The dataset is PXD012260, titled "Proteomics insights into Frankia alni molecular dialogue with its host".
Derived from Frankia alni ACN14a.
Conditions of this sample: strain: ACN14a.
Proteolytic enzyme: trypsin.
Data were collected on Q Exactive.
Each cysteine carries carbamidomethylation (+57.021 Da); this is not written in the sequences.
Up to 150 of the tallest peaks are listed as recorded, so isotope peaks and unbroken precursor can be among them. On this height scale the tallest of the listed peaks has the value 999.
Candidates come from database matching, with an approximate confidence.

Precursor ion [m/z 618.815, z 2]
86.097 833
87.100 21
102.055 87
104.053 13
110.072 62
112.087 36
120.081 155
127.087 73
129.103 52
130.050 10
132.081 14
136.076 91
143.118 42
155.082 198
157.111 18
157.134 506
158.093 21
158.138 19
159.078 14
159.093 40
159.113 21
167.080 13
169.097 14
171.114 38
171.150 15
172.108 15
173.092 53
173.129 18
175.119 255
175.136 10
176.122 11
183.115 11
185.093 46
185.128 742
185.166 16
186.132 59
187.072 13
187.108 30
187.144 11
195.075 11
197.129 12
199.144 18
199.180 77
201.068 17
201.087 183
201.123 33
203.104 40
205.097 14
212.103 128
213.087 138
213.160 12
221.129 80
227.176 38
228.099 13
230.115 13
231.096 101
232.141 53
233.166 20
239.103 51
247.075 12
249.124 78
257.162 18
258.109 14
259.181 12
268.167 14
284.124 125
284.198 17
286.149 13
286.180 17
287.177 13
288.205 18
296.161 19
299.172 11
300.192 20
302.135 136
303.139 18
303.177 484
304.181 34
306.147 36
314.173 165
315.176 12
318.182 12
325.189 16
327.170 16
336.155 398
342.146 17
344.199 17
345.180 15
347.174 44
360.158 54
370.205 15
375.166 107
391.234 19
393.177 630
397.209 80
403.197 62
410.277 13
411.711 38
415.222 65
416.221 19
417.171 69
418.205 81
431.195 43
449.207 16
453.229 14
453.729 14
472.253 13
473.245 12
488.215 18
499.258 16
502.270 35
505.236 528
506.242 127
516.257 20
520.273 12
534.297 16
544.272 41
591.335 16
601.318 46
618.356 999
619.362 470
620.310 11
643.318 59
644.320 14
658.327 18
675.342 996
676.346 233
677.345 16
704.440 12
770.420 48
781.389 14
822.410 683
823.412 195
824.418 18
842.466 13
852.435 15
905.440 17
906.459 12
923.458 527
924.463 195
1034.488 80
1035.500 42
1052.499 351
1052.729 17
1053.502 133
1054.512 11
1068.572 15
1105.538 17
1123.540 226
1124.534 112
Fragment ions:
y1: 175.12
y2: 232.14
y3: 303.18
y4: 418.21
y5: 505.24
y7: 675.34
y8: 822.41
y8++: 411.71
y9: 923.46
y10: 1052.50
y11: 1123.54
b2: 185.13
b3: 314.17
b4: 415.22
y1-NH3: 158.09
y3-NH3: 286.15
y5-NH3: 488.22
y8-NH3++: 403.20
y9-H2O: 905.44
y9-H2O++: 453.23
y10-H2O: 1034.49
y11-H2O: 1105.54
b3-H2O: 296.16
b4-H2O: 397.21
b5-H2O: 544.27
a2: 157.13
int(GI-CO): 143.12
int(DA-CO): 159.08
int(GI): 171.11
int(AE-CO): 173.09
int(IS-CO): 173.13
int(IS-H2O): 183.12
int(DA): 187.07
int(AE): 201.09
int(IS): 201.12
int(ET-CO): 203.10
int(FG): 205.10
int(ET-H2O): 213.09
int(TF-CO): 221.13
int(ET): 231.10
int(TF): 249.12
int(AET-H2O): 284.12
int(AET): 302.14
int(TFG): 306.15
int(FGI): 318.18
int(AETF): 449.21
imm. L/I: 86.10
imm. E: 102.06
imm. R-NH3: 112.09
imm. F: 120.08
imm. L/I isotope: 87.10
a2 isotope: 158.14
y1 isotope: 176.12
b2 isotope: 186.13
int(AET) isotope: 303.14
y3 isotope: 304.18
b3 isotope: 315.18
y9-H2O++ isotope: 453.73
y5 isotope: 506.24
y7 isotope: 676.35
y7 2nd isotope: 677.35
y8 isotope: 823.41
y8 2nd isotope: 824.42
y9 isotope: 924.46
y10-H2O isotope: 1035.50
y10 isotope: 1053.50
y10 2nd isotope: 1054.51
y11 isotope: 1124.53
Leading candidate: IAETFGISDAGR
Estimated confidence: firm
PTMs: none; Formula: C53H85N15O19; Calculated monoisotopic mass: 1235.6146 Da; Explained intensity: 67%; Bonds covered: 10 of 11; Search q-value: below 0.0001; Protein match: Transcriptional accessory protein (FRAAL0492, Q0RTD4); Position in protein: 267-278; Neutral mass: 1235.615 Da; Residues whose order the peaks leave open: G6-I7